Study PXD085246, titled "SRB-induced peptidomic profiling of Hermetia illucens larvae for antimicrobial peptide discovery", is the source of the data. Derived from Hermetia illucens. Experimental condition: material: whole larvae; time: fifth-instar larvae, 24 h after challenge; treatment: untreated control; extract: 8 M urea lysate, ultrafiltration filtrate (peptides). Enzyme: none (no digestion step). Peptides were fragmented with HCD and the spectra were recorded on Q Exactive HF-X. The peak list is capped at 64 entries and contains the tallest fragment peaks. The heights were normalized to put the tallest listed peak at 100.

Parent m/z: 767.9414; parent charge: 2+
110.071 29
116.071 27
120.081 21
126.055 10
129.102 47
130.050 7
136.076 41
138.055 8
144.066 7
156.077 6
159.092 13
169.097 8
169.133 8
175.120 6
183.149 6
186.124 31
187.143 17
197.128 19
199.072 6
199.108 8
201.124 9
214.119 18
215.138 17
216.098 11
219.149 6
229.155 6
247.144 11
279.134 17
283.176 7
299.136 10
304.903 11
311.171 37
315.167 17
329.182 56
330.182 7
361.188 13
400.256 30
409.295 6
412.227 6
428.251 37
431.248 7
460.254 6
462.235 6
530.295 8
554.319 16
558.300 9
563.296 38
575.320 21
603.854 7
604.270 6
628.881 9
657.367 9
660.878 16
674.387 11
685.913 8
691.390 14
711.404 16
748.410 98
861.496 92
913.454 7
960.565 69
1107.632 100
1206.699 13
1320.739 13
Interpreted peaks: [(279.13, "y2 +PY"), (563.30, "y5 +GAR"), (691.39, "y6 +K"), (748.41, "y7 +G"), (861.50, "y8 +I"), (431.25, "y8^2"), (960.57, "y9 +V"), (1107.63, "y10 +F"), (554.32, "y10^2"), (1206.70, "y11 +V"), (603.85, "y11^2"), (1320.74, "y12 +N"), (660.88, "y12^2"), (711.40, "y13^2 +T"), (215.14, "b2 +LT"), (329.18, "b3 +N"), (428.25, "b4 +V"), (575.32, "b5 +F"), (674.39, "b6 +V"), (628.88, "b12^2"), (197.13, "b2-H2O"), (311.17, "b3-H2O"), (657.37, "b6-NH3"), (187.14, "a2"), (400.26, "a4"), (186.12, "int GK"), (214.12, "int NV"), (216.10, "int TN"), (219.15, "int VF-CO"), (247.14, "int VF"), (315.17, "int TNV"), (361.19, "int NVF"), (460.25, "int NVFV"), (462.24, "int TNVF"), (120.08, "imm. F"), (136.08, "imm. Y")]
Matches:
* LTNVFVIGKGARPY (0.99)
Chemical formula: C72H115N19O18; Monoisotopic mass: 1533.8667 Da; Precursor error: +1.0 ppm; Matched intensity: 77%; Backbone bonds with an ion: 10 of 13; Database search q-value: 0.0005; Source protein: 40S ribosomal protein S4 (HERILL_LOCUS3887, A0A7R8UH42); Taxon: Hermetia illucens